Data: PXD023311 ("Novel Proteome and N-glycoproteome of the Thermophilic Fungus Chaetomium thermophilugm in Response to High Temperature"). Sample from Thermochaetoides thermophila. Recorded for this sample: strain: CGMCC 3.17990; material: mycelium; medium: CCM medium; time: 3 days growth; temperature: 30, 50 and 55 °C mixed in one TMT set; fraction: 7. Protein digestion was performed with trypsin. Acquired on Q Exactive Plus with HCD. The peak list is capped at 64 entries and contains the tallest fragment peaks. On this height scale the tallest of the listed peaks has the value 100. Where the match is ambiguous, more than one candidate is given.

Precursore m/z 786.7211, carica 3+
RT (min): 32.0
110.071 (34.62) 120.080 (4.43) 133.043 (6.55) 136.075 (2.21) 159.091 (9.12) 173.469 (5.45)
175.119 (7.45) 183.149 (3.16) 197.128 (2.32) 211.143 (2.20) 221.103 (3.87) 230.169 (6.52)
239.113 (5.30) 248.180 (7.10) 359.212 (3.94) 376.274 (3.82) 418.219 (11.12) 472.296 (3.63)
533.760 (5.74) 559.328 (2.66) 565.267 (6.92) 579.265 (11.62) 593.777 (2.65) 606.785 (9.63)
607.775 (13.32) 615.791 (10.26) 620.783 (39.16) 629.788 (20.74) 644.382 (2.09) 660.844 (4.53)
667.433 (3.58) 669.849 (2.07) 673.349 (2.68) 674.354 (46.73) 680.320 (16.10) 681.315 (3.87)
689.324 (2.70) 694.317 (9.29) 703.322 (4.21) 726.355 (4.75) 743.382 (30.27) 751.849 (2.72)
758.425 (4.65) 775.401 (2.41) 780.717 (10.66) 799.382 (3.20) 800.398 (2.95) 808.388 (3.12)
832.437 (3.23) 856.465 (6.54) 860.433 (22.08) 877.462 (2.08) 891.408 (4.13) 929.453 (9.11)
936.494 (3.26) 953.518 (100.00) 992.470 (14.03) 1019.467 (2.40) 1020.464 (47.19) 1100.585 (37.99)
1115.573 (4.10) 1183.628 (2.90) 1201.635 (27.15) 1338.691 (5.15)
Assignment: (tmt)-EISDWC(cam)HTFPLPVEGWR
How sure: secure, 99%
Mods: a TMT 6/10/11-plex tag on the N-terminus and carbamidomethylation on C6; Formula: C106[13C]4H157N26[15N]O29S; Theoretical neutral mass: 2357.1466 Da; Mass error: -2.2 ppm; Backbone bonds with an ion: 13 of 16; Protein: Serine hydroxymethyltransferase (CTHT_0016310, G0S282); Taxon: Chaetomium thermophilum
Identified fragments: 175.119 (y1), 418.219 (y3), 743.382 (y6), 856.465 (y7), 953.518 (y8), 1100.585 (y9), 1201.635 (y10), 1338.691 (y11), 669.849 (y11++), 359.212 (b1), 472.296 (b2), 559.328 (b3), 674.354 (b4), 860.433 (b5), 1020.464 (b6), 579.265 (b7++), 629.788 (b8++), 703.322 (b9++), 751.849 (b10++), 808.388 (b11++), 726.355 (y6-NH3), 936.494 (y8-NH3), 1183.628 (y10-H2O), 660.844 (y11-H2O++), 891.408 (y14-H2O++), 620.783 (b8-H2O++), 694.317 (b9-H2O++), 799.382 (b11-H2O++), 832.437 (a5), 992.470 (a6), 780.717 (prec-H2O+++), 183.149 (internal-PL-CO), 197.128 (internal-PV), 211.143 (internal-PL), 221.103 (internal-HT-H2O), 239.113 (internal-HT), 110.071 (H immonium), 120.080 (F immonium), 133.043 (C(cam) immonium), 159.091 (W immonium), 230.169 (intact tag)